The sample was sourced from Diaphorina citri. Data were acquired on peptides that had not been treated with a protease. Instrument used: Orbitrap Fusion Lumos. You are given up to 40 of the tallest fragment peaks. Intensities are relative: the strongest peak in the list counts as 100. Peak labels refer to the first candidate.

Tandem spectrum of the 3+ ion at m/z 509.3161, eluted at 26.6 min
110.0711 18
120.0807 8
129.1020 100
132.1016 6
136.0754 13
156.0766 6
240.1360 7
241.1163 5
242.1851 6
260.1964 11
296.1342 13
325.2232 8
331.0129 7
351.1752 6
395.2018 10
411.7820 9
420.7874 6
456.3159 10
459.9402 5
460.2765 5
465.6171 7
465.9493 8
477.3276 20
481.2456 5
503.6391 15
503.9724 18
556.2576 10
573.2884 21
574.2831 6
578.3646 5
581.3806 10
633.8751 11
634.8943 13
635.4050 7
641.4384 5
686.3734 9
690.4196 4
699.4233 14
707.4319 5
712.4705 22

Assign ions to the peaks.
y1 at 132.1016, b2-H2O at 240.1360, b2-NH3 at 241.1163, y2-H2O at 242.1851, y2 at 260.1964, internal-KPV at 325.2232, y8^2 at 420.7874, y4 at 456.3159, y9^2 at 477.3276, p-NH3^3 at 503.6391, p-NH3^3 iso1 at 503.9724, b5-NH3 at 556.2576, b5 at 573.2884, y11^2 at 578.3646, b12^2 at 633.8751, y12^2 at 634.8943, y6 at 641.4384, b6 at 686.3734, y13-H2O^2 at 690.4196, y13^2 at 699.4233, y7 at 712.4705

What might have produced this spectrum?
{"KELSDLKAGKPVKI": "near certain"}